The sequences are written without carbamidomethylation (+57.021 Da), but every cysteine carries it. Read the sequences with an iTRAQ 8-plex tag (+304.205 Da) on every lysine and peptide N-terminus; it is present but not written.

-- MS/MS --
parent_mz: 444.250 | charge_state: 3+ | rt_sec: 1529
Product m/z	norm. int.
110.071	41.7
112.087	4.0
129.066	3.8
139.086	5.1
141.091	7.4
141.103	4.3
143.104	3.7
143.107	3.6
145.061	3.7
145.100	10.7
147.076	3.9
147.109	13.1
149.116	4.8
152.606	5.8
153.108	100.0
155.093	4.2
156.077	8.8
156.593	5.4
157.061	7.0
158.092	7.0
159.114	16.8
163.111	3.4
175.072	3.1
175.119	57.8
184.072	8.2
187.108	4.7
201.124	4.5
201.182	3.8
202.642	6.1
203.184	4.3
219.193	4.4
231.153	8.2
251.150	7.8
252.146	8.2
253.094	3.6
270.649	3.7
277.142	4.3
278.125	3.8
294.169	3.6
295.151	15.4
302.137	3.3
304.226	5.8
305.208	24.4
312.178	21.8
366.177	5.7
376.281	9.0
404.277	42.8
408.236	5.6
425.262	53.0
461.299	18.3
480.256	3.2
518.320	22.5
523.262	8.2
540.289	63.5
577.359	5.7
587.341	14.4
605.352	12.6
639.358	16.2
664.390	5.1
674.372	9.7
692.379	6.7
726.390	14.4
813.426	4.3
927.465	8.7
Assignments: y1 +R (175.119); y2 +H (312.178); y2^2+ (156.593); y3 +L (425.262); y4 +D (540.289); y4^2+ (270.649); y5 +V (639.358); y6 +S (726.390); y7 +S (813.426); y9 +GG (927.465); b1 +V (404.277); b2 +G (461.299); b3 +G (518.320); b4 +S (605.352); y1-NH3 (158.092); y2-H2O (294.169); y2-NH3 (295.151); y3-NH3 (408.236); y4-NH3 (523.262); b4-H2O (587.341); b5-H2O (674.372); a4 (577.359); int GS (145.061); int SS-CO (147.076); int SS-H2O (157.061); int SV-CO (159.114); int SS (175.072); int SV (187.108); int LH (251.150); int SVD (302.137); int DLH (366.177); imm H (110.071); imm R-NH3 (112.087)
Peptide: VGGSSVDLHR (firm, 99%)
Bonds covered: 9 of 9
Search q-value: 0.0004
Residues the ladder does not order: none

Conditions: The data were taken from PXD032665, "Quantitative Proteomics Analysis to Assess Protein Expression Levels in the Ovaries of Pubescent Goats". The sample derives from Capra hircus. Sample conditions: strain: Anhui white goat; material: ovary; itraq mix: prepubertal and pubertal ovaries. The peptides result from digestion with trypsin. The instrument was Q Exactive HF.